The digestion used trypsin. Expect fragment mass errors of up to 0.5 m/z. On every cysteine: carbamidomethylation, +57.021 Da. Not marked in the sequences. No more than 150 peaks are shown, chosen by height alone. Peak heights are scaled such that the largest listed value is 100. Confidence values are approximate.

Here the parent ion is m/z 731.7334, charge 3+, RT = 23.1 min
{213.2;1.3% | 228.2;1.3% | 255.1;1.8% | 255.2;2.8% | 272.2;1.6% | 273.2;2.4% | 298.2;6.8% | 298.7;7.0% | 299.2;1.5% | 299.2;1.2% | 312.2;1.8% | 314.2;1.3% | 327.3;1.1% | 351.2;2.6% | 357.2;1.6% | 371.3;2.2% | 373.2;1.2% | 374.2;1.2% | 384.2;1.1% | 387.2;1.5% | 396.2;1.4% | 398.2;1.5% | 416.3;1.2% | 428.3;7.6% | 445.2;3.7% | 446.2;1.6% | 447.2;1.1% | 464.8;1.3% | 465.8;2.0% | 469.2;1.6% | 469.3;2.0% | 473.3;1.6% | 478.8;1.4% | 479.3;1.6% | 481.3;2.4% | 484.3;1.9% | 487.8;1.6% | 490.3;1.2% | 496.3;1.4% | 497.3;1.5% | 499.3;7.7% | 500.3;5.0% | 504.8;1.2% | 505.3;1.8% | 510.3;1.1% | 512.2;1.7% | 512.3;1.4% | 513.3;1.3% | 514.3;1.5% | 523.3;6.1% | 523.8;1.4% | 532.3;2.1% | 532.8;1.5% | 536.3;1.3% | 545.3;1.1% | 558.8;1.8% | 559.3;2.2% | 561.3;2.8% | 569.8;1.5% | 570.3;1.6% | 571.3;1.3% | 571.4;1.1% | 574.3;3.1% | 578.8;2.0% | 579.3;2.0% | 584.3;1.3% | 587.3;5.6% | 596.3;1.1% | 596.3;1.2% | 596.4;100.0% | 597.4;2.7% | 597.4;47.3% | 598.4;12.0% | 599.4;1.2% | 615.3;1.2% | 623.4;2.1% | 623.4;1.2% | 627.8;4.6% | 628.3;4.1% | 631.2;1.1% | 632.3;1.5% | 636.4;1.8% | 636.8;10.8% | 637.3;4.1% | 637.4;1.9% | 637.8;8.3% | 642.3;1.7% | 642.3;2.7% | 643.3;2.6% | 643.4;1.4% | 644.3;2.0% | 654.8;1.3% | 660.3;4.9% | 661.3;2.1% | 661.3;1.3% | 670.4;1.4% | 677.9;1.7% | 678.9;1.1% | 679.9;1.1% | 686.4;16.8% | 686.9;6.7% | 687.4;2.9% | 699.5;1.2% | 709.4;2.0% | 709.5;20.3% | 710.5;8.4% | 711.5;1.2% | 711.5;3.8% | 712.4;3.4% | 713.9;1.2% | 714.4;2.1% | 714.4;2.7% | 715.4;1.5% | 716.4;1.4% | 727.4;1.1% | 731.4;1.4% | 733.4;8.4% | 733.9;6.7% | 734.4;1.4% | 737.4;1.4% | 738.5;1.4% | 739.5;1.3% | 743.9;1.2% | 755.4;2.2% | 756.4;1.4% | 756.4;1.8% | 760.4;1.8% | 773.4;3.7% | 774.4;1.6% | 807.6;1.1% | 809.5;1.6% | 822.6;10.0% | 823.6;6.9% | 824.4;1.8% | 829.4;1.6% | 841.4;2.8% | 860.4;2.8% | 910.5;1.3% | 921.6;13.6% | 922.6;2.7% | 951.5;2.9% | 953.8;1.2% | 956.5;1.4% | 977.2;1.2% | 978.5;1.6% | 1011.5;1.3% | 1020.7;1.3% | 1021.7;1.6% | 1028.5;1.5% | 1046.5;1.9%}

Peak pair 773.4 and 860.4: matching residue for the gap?
Gap: 87.0 | Match: serine (S) | Residue mass: 87.0

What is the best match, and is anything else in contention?
DSIENTLSNAQVVLIPAGVPR (confidence 99%)

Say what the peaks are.
y(2)-NH3 255.2
b(3)-H2O 298.2
y(6)++ 298.7
y(3) 371.3
y(4) 428.3
b(4) 445.2
y(5) 499.3
b(10)++ 523.3
b(5) 559.3
b(11)++ 587.3
y(6) 596.4
y(6) isotope 597.4
b(12)++ 636.8
b(6)-H2O 642.3
b(6) 660.3
b(6) isotope 661.3
b(13)++ 686.4
y(7) 709.5
y(7) isotope 710.5
b(7)-H2O 755.4
b(7) 773.4
b(7) isotope 774.4
y(8) 822.6
b(8) 860.4
y(9) 921.6
y(9) isotope 922.6